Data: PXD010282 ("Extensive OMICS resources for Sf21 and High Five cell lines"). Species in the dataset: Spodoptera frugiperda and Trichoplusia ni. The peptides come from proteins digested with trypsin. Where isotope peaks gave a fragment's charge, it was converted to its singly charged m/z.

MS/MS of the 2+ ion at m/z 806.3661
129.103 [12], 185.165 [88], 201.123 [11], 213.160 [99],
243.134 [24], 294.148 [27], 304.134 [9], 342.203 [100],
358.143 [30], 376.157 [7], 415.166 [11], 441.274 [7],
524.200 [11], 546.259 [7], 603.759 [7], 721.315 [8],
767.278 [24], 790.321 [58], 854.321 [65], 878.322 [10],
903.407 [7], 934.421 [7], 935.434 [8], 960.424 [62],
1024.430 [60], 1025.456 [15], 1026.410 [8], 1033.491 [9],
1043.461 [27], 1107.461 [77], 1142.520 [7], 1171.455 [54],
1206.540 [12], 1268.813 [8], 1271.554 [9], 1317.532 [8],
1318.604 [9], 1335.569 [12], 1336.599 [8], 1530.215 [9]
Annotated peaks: y(2) = 294.148; y(4) = 524.200; y(6) = 767.278; y(7) = 854.321; y(9) = 1024.430; y(10) = 1171.455; b(2) = 213.160; b(3) = 342.203; b(4) = 441.274; b(12) = 1318.604; y(1)-H2O = 129.103; y(7)-CH4SO = 790.321; y(8)-CH4SO = 903.407; y(9)-CH4SO = 960.424; y(10)-CH4SO = 1107.461; y(11)-CH4SO = 1206.540; y(12)-CH4SO = 1335.569; a(2) = 185.165; internal-LS = 201.123; internal-LE = 243.134; internal-VM[Oxidation]G = 304.134; internal-EVM[Oxidation]-H2O = 358.143; internal-EVM[Oxidation] = 376.157
Top hit: VLEVM[Oxidation]GLSNEDDM[Oxidation]K
Confidence in the match: 0.99
Next best: none in contention
Modified residues: oxidation on M5 and oxidation on M13
Formula: C65H110N16O27S2
Calculated monoisotopic mass: 1610.7168 Da
Mass error: +0.5 ppm
Intensity explained: 84%
Bond coverage: 8 of 13
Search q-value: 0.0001
Protein: Uncharacterized protein LOC113503664 (LOC113503664, A0A7E5WL72)
Protein positions: 995-1008
Observed mass: 1610.718 Da